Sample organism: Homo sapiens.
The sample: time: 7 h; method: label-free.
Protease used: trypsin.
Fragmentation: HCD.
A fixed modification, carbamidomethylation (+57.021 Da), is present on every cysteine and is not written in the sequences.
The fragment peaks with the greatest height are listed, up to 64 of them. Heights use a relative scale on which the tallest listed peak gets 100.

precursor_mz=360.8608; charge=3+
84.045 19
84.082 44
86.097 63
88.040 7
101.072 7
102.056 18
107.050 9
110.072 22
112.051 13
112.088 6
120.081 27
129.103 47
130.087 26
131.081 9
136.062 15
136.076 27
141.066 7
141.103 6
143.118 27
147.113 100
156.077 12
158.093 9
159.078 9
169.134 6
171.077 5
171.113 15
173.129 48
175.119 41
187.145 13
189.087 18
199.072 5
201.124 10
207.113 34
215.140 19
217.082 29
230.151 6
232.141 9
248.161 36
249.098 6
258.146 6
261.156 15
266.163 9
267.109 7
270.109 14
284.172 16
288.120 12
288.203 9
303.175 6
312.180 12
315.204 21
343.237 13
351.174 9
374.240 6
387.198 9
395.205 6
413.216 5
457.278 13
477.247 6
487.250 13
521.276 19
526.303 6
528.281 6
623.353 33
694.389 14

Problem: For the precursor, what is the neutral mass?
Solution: Using (m/z − 1.00728) × 3, the mass is 1079.561 Da.

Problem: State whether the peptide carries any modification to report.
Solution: No modifications to list.

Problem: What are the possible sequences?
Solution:
1) VASEAPLEHK: 99%

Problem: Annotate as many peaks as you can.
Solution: 147.11 = y1, 284.17 = y2, 413.22 = y3, 207.11 = y3++, 526.30 = y4, 623.35 = y5, 312.18 = y5++, 694.39 = y6, 171.11 = b2, 258.15 = b3, 129.10 = y1-H2O, 130.09 = y1-NH3, 266.16 = y2-H2O, 395.21 = y3-H2O, 303.18 = y5-H2O++, 143.12 = a2, 230.15 = a3, 270.11 = int(ASE-H2O), 288.12 = int(ASE), 477.25 = int(PLEH), 84.05 = E-H2O immonium, 84.08 = K-NH3 immonium, 86.10 = L/I immonium, 102.06 = E immonium, 110.07 = H immonium